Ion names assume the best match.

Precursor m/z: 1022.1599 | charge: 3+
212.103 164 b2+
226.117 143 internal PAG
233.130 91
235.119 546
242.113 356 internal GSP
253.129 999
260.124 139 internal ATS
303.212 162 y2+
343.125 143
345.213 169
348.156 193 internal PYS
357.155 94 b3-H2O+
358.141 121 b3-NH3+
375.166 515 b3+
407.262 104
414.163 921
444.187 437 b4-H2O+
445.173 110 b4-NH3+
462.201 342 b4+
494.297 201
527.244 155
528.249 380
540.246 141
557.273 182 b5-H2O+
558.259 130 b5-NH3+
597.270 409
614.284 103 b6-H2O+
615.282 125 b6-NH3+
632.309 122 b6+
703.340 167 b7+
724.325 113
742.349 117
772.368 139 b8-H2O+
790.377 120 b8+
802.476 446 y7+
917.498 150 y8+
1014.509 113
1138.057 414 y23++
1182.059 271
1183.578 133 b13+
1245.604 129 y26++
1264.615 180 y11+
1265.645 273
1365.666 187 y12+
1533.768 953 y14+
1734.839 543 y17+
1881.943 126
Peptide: NPYSLGASPAGPAFGGSPATSMEDASEVIRK
Reliability: confident
Elemental formula: C132H206N36O46S
Monoisotopic mass: 3063.4608 Da
Mass error: -0.9 ppm
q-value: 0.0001
Protein: Kinesin-like protein KIF21B (Kif21b, Q9QXL1)
Species: Mus musculus
Residues whose order the peaks leave open: N1-P2, P9-A13, G15-S17, P18-A19, S21-E23, A25-I29, R30-K31

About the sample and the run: Sample organism: Mus musculus. Recorded for this sample: material: whole brain lysate immunoprecipitate; treatment: control IgG IP; extract: gel plug in-gel tryptic digest. The proteins were cleaved with trypsin. Data acquired on Q Exactive Plus.